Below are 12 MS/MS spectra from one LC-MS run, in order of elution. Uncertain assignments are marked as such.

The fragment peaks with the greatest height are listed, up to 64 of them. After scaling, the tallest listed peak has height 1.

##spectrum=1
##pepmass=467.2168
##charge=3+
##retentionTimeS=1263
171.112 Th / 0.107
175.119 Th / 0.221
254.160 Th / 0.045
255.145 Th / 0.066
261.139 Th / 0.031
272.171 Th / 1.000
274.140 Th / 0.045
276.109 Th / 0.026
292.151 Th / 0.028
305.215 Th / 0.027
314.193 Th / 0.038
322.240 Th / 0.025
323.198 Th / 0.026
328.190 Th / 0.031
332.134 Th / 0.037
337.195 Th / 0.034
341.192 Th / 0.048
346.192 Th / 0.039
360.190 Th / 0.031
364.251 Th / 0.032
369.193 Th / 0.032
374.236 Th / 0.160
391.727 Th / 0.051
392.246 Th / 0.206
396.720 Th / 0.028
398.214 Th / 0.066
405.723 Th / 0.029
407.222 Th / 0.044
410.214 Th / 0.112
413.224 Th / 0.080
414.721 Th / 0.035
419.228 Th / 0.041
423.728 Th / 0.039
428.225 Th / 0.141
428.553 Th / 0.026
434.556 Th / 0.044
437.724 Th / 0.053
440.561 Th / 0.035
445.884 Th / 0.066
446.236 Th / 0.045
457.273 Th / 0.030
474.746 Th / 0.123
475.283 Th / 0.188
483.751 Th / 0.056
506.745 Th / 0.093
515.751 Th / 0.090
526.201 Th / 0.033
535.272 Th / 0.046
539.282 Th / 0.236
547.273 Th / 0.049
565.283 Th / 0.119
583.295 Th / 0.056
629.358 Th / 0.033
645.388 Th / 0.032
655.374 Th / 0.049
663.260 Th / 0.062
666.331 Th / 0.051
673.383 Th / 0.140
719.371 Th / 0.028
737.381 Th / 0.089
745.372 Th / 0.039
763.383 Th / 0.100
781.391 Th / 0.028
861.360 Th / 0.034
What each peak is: 175.119 y_1 +R | 272.171 y_2 +P | 526.201 y_4 +SS(+79.97) | 663.260 y_5 +H | 332.134 y_5++ | 861.360 y_7 +PT | 392.246 b_1 +(+304.21)-S | 539.282 b_2 +M(+15.99) | 737.381 b_4 +PT | 437.724 b_5++ +H | 254.160 y_2-H2O | 255.145 y_2-NH3 | 341.192 y_3-H3PO4 | 428.225 y_4-H3PO4 | 565.283 y_5-H3PO4 | 666.331 y_6-H3PO4 | 763.383 y_7-H3PO4 | 475.283 b_2-CH4SO | 673.383 b_4-CH4SO | 719.371 b_4-H2O | 515.751 b_7-H3PO4++ | 364.251 a_1 | 434.556 precursor-H3PO4+++ | 445.884 precursor-CH4SO+++ | 305.215 whole tag
Peptide call: (+304.21)-SM(+15.99)PTHSS(+79.97)PR (prob. 99%)
Calculated monoisotopic mass: 1398.6288 Da; Neutral mass: 1398.629 Da

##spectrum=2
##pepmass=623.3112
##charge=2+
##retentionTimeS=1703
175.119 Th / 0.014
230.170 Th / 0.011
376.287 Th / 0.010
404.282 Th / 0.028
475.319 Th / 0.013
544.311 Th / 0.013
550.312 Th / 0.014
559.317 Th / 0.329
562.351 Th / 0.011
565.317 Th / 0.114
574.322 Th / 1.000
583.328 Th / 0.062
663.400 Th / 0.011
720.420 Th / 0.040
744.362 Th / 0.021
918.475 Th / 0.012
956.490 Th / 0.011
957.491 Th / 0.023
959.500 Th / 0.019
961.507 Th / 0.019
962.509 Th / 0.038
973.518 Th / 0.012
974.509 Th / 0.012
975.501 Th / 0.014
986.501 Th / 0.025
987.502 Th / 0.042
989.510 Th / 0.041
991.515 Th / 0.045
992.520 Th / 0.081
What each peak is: 175.119 y_1 +R | 404.282 b_1 +(+304.21)-V | 475.319 b_2 +A | 562.351 b_3 +S | 663.400 b_4 +T | 720.420 b_5 +G | 744.362 y_8-H3PO4 | 973.518 b_8-H3PO4 | 376.287 a_1 | 574.322 precursor-H3PO4++
Peptide call: (+304.21)-VASTGPS(+79.97)SR (prob. 45%); alternatively (+304.21)-VASTGPSS(+79.97)R (prob. 40%); alternatively something else (prob. 15%)
Positional isomers that this scan does not fully resolve.
Neutral mass: 1244.608 Da

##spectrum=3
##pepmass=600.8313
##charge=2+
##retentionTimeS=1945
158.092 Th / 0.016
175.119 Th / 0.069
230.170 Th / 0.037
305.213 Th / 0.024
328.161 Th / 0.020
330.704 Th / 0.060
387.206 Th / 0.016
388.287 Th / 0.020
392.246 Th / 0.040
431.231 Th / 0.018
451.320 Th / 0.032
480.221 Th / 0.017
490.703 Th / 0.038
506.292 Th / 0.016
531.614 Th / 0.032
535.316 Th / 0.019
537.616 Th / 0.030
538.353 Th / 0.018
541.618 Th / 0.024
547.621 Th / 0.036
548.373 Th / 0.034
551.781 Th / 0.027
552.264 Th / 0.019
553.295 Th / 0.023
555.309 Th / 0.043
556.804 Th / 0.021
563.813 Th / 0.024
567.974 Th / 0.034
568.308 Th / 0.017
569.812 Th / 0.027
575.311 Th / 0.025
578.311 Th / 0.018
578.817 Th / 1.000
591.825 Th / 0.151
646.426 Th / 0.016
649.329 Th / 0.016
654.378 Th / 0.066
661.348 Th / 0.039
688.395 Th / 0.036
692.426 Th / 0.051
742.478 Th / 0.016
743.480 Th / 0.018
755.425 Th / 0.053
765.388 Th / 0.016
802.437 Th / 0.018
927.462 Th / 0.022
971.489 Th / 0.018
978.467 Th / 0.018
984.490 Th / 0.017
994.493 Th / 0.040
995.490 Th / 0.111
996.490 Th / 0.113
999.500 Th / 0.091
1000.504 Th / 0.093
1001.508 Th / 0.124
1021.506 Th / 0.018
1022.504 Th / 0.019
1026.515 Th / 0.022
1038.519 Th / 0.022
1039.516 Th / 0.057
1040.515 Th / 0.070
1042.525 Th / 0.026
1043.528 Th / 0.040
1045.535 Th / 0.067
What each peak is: 175.119 y_1 +R | 392.246 b_1 +(+304.21)-S | 555.309 b_2 +Y | 654.378 b_3 +V | 755.425 b_4 +T | 158.092 y_1-NH3 | 328.161 y_3-NH3 | 591.825 precursor-H2O++ | 305.213 whole tag
Peptide call: (+304.21)-SYVTTS(-18.01)TR (prob. 25%); alternatively (+304.21)-SYVTTST(-18.01)R (prob. 10%); alternatively something else (prob. 65%)
Positional isomers that this scan does not fully resolve.
Neutral mass: 1199.648 Da

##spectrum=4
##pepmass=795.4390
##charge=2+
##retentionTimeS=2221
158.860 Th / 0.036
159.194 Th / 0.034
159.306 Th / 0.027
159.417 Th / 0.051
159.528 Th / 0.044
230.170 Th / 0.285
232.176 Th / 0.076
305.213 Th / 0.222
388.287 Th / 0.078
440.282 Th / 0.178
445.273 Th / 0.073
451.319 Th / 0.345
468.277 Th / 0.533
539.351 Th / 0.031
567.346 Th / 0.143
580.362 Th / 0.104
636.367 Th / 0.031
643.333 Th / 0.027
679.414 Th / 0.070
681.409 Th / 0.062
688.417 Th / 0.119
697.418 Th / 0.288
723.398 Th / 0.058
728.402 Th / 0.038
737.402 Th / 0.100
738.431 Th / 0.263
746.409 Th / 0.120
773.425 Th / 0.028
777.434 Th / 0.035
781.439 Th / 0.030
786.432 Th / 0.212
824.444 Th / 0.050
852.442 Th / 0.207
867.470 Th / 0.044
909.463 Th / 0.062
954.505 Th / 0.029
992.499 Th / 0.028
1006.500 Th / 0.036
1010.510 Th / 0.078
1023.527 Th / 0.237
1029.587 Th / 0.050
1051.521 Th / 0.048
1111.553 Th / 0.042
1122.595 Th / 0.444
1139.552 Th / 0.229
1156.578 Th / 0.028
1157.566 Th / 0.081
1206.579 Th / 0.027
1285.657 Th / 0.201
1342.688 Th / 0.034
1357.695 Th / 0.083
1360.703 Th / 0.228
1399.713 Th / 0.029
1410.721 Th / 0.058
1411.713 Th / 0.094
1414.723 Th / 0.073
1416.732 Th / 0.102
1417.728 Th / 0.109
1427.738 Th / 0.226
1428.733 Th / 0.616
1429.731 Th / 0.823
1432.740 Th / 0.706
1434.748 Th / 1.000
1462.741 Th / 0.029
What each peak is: 451.319 y_1 +K(+304.21) | 580.362 y_2 +E | 681.409 y_3 +T | 738.431 y_4 +G | 867.470 y_5 +E | 954.505 y_6 +S | 1023.527 y_7 +S(-18.01) | 1122.595 y_8 +V | 468.277 b_1 +(+304.21)-Y | 567.346 b_2 +V | 636.367 b_3 +S(-18.01) | 723.398 b_4 +S | 852.442 b_5 +E | 909.463 b_6 +G | 1010.510 b_7 +T | 1139.552 b_8 +E | 1006.500 y_7-NH3 | 992.499 b_7-H2O | 440.282 a_1 | 539.351 a_2 | 824.444 a_5 | 1111.553 a_8 | 786.432 precursor-H2O++ | 305.213 whole tag
Peptide call: (+304.21)-YVS(-18.01)SEGTEK(+304.21) (prob. 85%); alternatively something else (prob. 15%)
Calculated monoisotopic mass: 1588.8594 Da; Neutral mass: 1588.863 Da

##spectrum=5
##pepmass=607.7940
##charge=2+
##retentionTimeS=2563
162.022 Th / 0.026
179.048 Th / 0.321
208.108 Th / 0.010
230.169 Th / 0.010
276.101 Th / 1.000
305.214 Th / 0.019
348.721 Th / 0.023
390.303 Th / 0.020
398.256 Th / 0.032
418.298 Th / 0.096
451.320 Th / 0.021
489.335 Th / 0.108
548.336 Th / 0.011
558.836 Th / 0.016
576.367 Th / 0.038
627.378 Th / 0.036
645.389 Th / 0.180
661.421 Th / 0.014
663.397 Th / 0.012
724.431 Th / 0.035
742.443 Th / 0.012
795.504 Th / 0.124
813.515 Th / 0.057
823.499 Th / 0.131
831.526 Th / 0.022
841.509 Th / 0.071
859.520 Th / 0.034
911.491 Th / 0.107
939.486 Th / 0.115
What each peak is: 179.048 y_1 +C(+57.02) | 276.101 y_2 +P | 418.298 b_1 +(+304.21)-L | 489.335 b_2 +A | 576.367 b_3 +S | 939.486 b_6 +S(+79.97)PV | 645.389 b_4-H3PO4 | 742.443 b_5-H3PO4 | 841.509 b_6-H3PO4 | 390.303 a_1 | 911.491 a_6 | 305.214 whole tag
Peptide call: (+304.21)-LASS(+79.97)PVPC(+57.02) (prob. 99%)
Calculated monoisotopic mass: 1213.5739 Da; Neutral mass: 1213.573 Da

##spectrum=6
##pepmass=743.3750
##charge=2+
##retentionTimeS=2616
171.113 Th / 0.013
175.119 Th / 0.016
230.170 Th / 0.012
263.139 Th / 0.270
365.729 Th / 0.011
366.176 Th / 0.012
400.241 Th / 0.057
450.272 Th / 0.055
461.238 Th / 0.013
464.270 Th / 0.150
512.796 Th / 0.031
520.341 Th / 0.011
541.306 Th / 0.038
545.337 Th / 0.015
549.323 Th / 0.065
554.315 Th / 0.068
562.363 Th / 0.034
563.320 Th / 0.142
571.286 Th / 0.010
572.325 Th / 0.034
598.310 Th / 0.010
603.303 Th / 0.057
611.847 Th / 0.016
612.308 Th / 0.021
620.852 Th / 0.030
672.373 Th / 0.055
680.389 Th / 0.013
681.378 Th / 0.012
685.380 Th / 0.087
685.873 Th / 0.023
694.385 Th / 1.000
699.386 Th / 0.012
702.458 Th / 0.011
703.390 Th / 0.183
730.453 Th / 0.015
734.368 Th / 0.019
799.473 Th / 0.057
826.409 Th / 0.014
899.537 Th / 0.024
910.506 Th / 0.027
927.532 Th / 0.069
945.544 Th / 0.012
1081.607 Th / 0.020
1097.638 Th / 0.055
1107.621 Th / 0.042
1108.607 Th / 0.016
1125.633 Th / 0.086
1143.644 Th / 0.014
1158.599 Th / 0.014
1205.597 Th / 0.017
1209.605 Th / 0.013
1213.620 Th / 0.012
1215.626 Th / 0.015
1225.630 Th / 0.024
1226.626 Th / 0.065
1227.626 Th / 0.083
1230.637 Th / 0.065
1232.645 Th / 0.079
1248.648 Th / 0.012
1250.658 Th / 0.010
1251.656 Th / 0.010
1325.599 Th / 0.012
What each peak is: 263.139 y_2 +PF | 461.238 y_4 +PT | 562.363 b_2 +(+304.21)-TR | 730.453 b_4 +PA | 612.308 b_8++ | 571.286 y_5-H2O | 826.409 y_8-H3PO4 | 545.337 b_2-NH3 | 799.473 b_5-H3PO4 | 400.241 b_5-H3PO4++ | 927.532 b_6-H3PO4 | 464.270 b_6-H3PO4++ | 512.796 b_7-H3PO4++ | 1125.633 b_8-H3PO4 | 1205.597 b_8-H2O | 563.320 b_8-H3PO4++ | 603.303 b_8-H2O++ | 611.847 b_9-H3PO4++ | 702.458 a_4 | 694.385 precursor-H3PO4++ | 734.368 precursor-H2O++
Peptide call: (+304.21)-TRPAS(+79.97)QPTPF (prob. 99%)
Calculated monoisotopic mass: 1484.7349 Da; Neutral mass: 1484.735 Da

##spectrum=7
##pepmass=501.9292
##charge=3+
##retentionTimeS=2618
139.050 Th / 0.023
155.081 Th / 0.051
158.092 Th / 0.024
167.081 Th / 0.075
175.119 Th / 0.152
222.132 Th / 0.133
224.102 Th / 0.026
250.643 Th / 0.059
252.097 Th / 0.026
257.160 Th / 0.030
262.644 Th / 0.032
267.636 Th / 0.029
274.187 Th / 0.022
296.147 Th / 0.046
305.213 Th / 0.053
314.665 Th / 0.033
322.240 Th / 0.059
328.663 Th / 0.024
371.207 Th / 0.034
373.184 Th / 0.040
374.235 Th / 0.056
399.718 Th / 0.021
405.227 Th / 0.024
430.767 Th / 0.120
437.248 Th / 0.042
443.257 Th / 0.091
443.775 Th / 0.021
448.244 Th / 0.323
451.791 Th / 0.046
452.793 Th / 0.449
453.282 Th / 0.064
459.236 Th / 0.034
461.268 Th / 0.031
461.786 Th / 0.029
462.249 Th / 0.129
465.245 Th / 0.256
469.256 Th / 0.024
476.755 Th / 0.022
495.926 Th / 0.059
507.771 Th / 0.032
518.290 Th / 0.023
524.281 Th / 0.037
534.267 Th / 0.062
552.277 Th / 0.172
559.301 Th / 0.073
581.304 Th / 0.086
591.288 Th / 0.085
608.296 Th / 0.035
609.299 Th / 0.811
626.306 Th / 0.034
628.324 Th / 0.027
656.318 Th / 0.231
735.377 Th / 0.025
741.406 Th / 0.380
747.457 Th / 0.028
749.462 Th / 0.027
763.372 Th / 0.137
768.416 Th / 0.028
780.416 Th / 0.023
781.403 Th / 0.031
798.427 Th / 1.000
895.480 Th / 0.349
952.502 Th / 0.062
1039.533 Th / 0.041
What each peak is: 175.119 y_1 +R | 274.187 y_2 +V | 405.227 y_3 +M | 462.249 y_4 +G | 559.301 y_5 +P | 628.324 y_6 +S(-18.01) | 314.665 y_6++ | 741.406 y_7 +L | 371.207 y_7++ | 798.427 y_8 +G | 399.718 y_8++ | 895.480 y_9 +P | 448.244 y_9++ | 952.502 y_10 +G | 476.755 y_10++ | 1039.533 y_11 +S | 465.245 b_1 +(+304.21)-C(+57.02) | 552.277 b_2 +S | 609.299 b_3 +G | 763.372 b_5 +PG | 158.092 y_1-NH3 | 257.160 y_2-NH3 | 780.416 y_8-H2O | 781.403 y_8-NH3 | 534.267 b_2-H2O | 591.288 b_3-H2O | 437.248 a_1 | 524.281 a_2 | 581.304 a_3 | 735.377 a_5 | 495.926 precursor-H2O+++ | 155.081 GP internal | 167.081 S(-18.01)P internal | 224.102 S(-18.01)PG internal | 305.213 whole tag
Peptide call: (+304.21)-C(+57.02)SGPGLS(-18.01)PGMVR (prob. 90%)
Calculated monoisotopic mass: 1502.7658 Da; Neutral mass: 1502.766 Da

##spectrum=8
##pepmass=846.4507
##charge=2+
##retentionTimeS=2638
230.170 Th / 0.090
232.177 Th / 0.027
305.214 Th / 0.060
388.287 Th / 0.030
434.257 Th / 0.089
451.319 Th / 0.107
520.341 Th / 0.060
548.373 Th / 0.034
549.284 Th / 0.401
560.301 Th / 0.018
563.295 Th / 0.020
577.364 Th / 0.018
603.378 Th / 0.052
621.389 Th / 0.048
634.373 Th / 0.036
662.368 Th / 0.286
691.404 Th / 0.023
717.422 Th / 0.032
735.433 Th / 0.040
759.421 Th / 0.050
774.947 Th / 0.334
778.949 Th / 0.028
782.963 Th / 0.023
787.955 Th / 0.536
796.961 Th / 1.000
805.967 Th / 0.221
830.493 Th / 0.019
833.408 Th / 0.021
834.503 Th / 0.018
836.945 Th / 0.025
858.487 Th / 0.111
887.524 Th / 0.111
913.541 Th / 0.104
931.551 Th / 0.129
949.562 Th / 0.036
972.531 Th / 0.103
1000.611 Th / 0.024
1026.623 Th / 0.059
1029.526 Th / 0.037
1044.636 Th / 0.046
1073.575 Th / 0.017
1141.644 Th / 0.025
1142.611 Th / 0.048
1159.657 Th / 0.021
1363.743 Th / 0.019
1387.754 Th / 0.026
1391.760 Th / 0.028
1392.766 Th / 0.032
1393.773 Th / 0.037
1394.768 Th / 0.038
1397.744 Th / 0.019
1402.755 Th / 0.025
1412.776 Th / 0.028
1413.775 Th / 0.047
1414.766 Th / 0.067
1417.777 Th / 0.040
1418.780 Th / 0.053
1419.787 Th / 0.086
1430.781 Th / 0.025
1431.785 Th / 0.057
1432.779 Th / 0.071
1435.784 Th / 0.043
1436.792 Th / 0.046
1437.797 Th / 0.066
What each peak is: 451.319 y_1 +K(+304.21) | 833.408 y_4 +NTS(+79.97) | 1029.526 y_6 +PV | 1142.611 y_7 +L | 434.257 b_1 +(+304.21)-E | 549.284 b_2 +D | 662.368 b_3 +L | 759.421 b_4 +P | 858.487 b_5 +V | 972.531 b_6 +N | 1073.575 b_7 +T | 520.341 y_2-H3PO4 | 621.389 y_3-H3PO4 | 735.433 y_4-H3PO4 | 834.503 y_5-H3PO4 | 931.551 y_6-H3PO4 | 1044.636 y_7-H3PO4 | 563.295 y_7-NH3++ | 1159.657 y_8-H3PO4 | 634.373 a_3 | 830.493 a_5 | 796.961 precursor-H3PO4++ | 836.945 precursor-H2O++ | 305.214 whole tag
Peptide call: (+304.21)-EDLPVNTS(+79.97)K(+304.21) at M+1 (prob. 95%)
Calculated monoisotopic mass: 1689.8836 Da; Neutral mass: 1690.887 Da (M+1 peak)

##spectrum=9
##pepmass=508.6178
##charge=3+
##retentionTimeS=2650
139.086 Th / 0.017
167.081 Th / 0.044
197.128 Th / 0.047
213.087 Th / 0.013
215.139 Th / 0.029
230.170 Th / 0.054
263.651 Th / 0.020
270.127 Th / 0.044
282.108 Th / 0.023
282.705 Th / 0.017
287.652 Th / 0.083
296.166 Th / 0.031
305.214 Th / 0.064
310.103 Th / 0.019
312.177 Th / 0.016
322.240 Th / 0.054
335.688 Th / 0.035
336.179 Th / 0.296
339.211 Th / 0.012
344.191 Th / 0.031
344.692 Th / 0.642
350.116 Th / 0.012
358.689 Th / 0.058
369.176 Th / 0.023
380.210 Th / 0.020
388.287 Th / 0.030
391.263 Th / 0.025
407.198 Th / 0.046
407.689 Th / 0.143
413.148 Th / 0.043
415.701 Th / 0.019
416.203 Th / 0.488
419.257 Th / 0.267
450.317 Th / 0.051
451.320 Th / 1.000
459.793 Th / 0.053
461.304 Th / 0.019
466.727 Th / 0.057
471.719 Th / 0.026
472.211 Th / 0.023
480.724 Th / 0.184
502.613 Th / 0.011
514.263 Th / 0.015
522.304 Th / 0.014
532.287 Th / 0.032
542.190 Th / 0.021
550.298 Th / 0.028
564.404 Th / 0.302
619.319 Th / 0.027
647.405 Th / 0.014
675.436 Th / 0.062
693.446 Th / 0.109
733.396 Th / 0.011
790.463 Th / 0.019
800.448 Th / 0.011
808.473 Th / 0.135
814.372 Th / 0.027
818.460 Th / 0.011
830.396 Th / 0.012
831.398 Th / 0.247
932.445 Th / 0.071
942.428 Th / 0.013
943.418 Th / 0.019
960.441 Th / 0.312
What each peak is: 451.320 y_1 +K(+304.21) | 564.404 y_2 +I | 282.705 y_2++ | 693.446 y_3 +E | 808.473 y_4 +D | 419.257 b_1 +(+304.21)-N | 550.298 b_2 +M | 619.319 b_3 +S(-18.01) | 831.398 b_5 +PD | 960.441 b_6 +E | 675.436 y_3-H2O | 790.463 y_4-H2O | 532.287 b_2-H2O | 814.372 b_5-NH3 | 942.428 b_6-H2O | 943.418 b_6-NH3 | 391.263 a_1 | 522.304 a_2 | 932.445 a_6 | 502.613 precursor-H2O+++ | 139.086 S(-18.01)P-CO internal | 167.081 S(-18.01)P internal | 213.087 PD internal | 282.108 S(-18.01)PD internal | 413.148 MS(-18.01)PD internal | 305.214 whole tag
Peptide call: (+304.21)-NMS(-18.01)PDEIK(+304.21) (prob. 85%); alternatively something else (prob. 15%)
Calculated monoisotopic mass: 1522.8311 Da; Neutral mass: 1522.832 Da

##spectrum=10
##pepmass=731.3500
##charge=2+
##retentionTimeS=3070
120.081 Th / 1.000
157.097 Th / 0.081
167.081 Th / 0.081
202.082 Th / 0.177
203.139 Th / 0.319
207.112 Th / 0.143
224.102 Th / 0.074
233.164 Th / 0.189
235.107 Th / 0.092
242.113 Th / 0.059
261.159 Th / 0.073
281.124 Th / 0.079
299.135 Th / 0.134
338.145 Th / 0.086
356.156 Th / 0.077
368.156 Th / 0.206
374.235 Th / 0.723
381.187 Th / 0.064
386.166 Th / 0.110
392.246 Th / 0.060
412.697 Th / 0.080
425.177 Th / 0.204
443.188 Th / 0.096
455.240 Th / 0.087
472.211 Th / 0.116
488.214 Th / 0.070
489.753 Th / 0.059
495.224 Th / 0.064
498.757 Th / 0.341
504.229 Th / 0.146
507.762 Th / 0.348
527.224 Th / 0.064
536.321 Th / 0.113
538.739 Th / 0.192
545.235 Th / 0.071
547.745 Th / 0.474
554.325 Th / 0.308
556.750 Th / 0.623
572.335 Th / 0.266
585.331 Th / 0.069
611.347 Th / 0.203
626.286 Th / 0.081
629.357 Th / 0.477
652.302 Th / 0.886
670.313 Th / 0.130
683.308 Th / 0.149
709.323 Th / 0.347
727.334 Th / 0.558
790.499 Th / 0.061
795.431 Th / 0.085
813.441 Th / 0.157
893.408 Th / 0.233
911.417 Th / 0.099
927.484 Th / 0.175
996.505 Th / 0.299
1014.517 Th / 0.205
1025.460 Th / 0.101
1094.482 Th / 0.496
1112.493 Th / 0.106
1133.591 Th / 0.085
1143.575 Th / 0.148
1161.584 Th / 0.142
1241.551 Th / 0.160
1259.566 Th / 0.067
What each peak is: 203.139 y_2 +LA | 472.211 b_1 +(+304.21)-S(+79.97) | 670.313 b_3 +PT | 727.334 b_4 +G | 911.417 b_6 +PS | 1025.460 b_7 +N | 1112.493 b_8 +S | 1259.566 b_9 +F | 572.335 b_3-H3PO4 | 652.302 b_3-H2O | 629.357 b_4-H3PO4 | 709.323 b_4-H2O | 813.441 b_6-H3PO4 | 893.408 b_6-H2O | 927.484 b_7-H3PO4 | 1014.517 b_8-H3PO4 | 1094.482 b_8-H2O | 1161.584 b_9-H3PO4 | 1241.551 b_9-H2O | 202.082 SN internal | 207.112 SF-CO internal | 224.102 GPS-H2O internal | 233.164 FL-CO internal | 235.107 SF internal | 242.113 GPS internal | 261.159 FL internal | 281.124 PSN-H2O internal | 299.135 PSN internal | 356.156 GPSN internal | 386.166 PSNS internal | 120.081 F immonium
Peptide call: (+304.21)-S(+79.97)PTGPSNSFLA (prob. 99%)
Calculated monoisotopic mass: 1460.6873 Da; Neutral mass: 1460.685 Da

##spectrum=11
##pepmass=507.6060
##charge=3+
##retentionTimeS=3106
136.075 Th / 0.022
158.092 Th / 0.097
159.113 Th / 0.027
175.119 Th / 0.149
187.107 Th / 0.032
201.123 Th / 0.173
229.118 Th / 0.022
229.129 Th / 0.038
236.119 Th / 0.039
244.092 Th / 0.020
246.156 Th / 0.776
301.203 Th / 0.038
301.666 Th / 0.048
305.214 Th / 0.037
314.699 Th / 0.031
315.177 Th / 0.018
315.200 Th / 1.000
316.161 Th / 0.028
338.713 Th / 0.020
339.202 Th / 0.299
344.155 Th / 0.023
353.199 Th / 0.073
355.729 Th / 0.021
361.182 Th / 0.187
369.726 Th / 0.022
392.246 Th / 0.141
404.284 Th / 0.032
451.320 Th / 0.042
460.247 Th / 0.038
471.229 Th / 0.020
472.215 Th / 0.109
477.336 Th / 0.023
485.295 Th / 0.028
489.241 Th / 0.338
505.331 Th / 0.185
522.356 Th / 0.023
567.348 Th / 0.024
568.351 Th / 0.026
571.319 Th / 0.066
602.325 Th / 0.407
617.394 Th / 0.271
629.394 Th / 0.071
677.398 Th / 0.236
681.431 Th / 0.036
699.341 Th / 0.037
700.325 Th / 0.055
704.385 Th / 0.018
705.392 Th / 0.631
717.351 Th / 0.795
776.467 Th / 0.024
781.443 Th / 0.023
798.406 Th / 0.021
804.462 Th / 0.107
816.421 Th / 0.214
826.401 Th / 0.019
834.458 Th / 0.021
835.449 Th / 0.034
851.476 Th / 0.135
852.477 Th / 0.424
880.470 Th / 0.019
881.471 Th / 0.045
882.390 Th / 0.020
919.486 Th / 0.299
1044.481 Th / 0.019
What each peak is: 175.119 y_1 +R | 246.156 y_2 +A | 361.182 y_3 +D | 489.241 y_4 +Q | 602.325 y_5 +L | 301.666 y_5++ | 717.351 y_6 +D | 816.421 y_7 +V | 392.246 b_1 +(+304.21)-S | 505.331 b_2 +L | 705.392 b_4 +S(-18.01)M | 804.462 b_5 +V | 919.486 b_6 +D | 158.092 y_1-NH3 | 229.129 y_2-NH3 | 344.155 y_3-NH3 | 471.229 y_4-H2O | 472.215 y_4-NH3 | 236.119 y_4-H2O++ | 699.341 y_6-H2O | 700.325 y_6-NH3 | 798.406 y_7-H2O | 477.336 a_2 | 677.398 a_4 | 776.467 a_5 | 201.123 DL-CO internal | 229.118 DL internal | 244.092 QD internal | 305.214 whole tag
Peptide call: (+304.21)-SLS(-18.01)MVDLQDAR (prob. 90%)
Calculated monoisotopic mass: 1519.7989 Da; Neutral mass: 1519.796 Da

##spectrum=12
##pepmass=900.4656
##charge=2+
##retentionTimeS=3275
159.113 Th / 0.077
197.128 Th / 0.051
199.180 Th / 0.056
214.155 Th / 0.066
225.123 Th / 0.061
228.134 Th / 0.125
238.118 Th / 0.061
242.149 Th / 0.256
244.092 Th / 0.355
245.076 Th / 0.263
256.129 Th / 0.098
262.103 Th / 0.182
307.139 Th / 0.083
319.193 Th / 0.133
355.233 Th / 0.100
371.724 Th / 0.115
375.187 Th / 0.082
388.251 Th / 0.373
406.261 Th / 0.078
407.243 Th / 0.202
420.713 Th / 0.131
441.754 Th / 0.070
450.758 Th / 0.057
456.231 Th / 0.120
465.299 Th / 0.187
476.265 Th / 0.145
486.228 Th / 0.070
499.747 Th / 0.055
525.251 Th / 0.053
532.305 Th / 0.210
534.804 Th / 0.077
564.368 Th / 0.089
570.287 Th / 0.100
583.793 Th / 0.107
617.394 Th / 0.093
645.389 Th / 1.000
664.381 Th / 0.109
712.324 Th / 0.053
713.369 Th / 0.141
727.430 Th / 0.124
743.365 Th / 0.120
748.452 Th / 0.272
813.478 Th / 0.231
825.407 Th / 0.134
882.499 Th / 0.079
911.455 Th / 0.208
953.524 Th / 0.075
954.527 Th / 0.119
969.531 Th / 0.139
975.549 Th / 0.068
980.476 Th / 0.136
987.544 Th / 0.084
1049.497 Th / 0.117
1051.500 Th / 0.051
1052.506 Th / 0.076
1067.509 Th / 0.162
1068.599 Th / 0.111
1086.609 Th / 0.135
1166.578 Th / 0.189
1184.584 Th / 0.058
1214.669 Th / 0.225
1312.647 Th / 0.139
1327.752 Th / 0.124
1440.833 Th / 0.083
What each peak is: 262.103 y_2 +QD | 375.187 y_3 +L | 406.261 b_1 +(+304.21)-T | 743.365 b_4 +GS(+79.97)L | 911.455 b_6 +PA | 1184.584 b_9 +SSV | 1312.647 b_10 +Q | 244.092 y_2-H2O | 245.076 y_2-NH3 | 532.305 b_3-H3PO4 | 645.389 b_4-H3PO4 | 813.478 b_6-H3PO4 | 980.476 b_7-H2O | 987.544 b_8-H3PO4 | 1067.509 b_8-H2O | 1086.609 b_9-H3PO4 | 1166.578 b_9-H2O | 1214.669 b_10-H3PO4 | 1327.752 b_11-H3PO4 | 1440.833 b_12-H3PO4 | 214.155 QL-CO internal | 228.134 VQ internal | 238.118 PAS-H2O internal | 242.149 QL internal | 256.129 PAS internal | 355.233 QLL internal | 570.287 PASSVQ internal
Peptide call: (+304.21)-TGS(+79.97)LPASSVQLLQD (prob. 60%); alternatively (+304.21)-T(+79.97)GSLPASSVQLLQD (prob. 30%)
Positional isomers that this scan does not fully resolve.
Neutral mass: 1798.917 Da

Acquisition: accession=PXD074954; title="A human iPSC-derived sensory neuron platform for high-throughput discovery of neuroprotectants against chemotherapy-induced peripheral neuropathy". The sample under study is from Homo sapiens. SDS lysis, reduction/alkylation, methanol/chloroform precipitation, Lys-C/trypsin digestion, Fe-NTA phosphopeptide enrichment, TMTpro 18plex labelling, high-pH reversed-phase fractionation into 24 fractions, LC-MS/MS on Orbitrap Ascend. Sample conditions: run type: fraction series; extract: Fe-NTA phosphopeptide enrichment; fraction: 14. Protease for the digest: trypsin. Recorded with HCD fragmentation (instrument: Orbitrap Ascend).